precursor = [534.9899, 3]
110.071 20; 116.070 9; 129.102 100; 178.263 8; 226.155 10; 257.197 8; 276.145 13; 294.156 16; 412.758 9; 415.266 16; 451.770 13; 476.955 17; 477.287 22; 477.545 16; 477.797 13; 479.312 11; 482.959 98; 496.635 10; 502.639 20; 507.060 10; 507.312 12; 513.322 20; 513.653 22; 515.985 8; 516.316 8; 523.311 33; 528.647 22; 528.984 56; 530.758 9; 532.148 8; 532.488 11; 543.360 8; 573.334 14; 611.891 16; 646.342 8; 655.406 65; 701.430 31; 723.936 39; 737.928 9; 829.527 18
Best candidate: GVHSHKKKKIRTSP [0.99]
Calculated monoisotopic mass: 1601.9478 Da
Intensity explained: 67%
Bonds covered: 10 of 13
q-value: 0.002
Source protein: Large ribosomal subunit protein uL23 (RPL23A, P62750)
Protein's organism: Homo sapiens
Interpreted peaks:
110.071	imm(H)
116.070	y1
129.102	a2
257.197	int(KK)
276.145	b3-H2O
294.156	b3
415.266	y7(2+)
451.770	b8(2+)
479.312	y8(2+)
482.959	y12(3+)
515.985	y13(3+)
516.316	y13(3+)+i
528.984	precursor-H2O(3+)
543.360	y9(2+)
573.334	y5
611.891	y10(2+)
646.342	b6
655.406	y11(2+)
701.430	y6
723.936	y12(2+)
829.527	y7

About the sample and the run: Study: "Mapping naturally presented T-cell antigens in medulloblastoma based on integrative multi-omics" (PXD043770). Species: Homo sapiens. Tissue lysed in CHAPS buffer; HLA-I (W6/32) and HLA-II (Tü39/L243) immunoaffinity purification, TFA elution, ultrafiltration; some ZipTip C18 desalted, others direct injection; label-free DDA on Orbitrap Fusion Lumos. These peptides were analyzed without prior protease digestion. Instrument: Orbitrap Fusion Lumos, HCD.